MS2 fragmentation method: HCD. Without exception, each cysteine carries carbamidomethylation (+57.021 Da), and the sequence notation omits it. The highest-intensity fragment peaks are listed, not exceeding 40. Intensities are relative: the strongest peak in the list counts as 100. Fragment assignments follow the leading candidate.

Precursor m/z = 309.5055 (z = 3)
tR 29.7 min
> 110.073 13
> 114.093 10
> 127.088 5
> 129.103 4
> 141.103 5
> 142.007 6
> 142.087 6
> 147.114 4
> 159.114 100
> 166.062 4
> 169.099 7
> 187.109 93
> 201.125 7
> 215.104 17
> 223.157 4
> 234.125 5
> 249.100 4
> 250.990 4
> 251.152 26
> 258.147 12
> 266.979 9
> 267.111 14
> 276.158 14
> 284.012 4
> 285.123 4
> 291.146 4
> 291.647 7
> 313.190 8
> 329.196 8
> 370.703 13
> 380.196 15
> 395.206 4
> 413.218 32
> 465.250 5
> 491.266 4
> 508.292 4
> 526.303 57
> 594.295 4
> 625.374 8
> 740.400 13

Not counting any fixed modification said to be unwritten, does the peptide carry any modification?
No modifications to list.

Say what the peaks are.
{"159.114": "a2+", "187.109": "b2+", "526.303": "y4+", "413.218": "y3+", "251.152": "internal LH", "215.104": "internal VD", "380.196": "internal LHE", "267.111": "internal HE", "276.158": "y2+", "740.400": "y6+", "370.703": "y6++", "110.073": "imm(H)", "258.147": "y2-H2O+", "625.374": "y5+", "313.190": "y5++", "169.099": "b2-H2O+", "465.250": "internal DVLH", "147.114": "y1+", "223.157": "internal LH-CO", "129.103": "y1-H2O+", "249.100": "internal HE-H2O", "395.206": "y3-H2O+", "508.292": "y4-H2O+"}

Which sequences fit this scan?
SVDVLHEK [99%]